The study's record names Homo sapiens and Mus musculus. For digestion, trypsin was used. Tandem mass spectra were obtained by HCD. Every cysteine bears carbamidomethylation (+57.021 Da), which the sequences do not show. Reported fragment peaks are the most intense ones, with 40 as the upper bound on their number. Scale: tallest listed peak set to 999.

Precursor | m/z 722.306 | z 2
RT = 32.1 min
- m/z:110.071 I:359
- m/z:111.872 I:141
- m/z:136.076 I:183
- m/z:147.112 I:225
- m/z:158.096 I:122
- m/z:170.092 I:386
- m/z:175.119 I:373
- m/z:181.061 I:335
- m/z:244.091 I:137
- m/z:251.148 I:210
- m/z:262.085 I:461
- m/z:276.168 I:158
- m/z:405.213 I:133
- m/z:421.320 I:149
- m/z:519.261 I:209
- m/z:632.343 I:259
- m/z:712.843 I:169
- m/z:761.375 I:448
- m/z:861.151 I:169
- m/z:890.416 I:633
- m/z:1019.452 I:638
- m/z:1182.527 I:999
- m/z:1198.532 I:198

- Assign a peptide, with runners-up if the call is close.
  NM[Oxidation]YEEEINETR, 99%

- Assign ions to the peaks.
  immonium Y 136.076
y1 175.119
internal NE 244.091
b2 262.085
y2 276.168
y3 405.213
y4 519.261
y5 632.343
y6 761.375
y7 890.416
y8 1019.452
y9 1182.527

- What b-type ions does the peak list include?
  b2.

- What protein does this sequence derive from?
  Lamin-B1 (Lmnb1, P14733, Mus musculus), residues 211 to 221.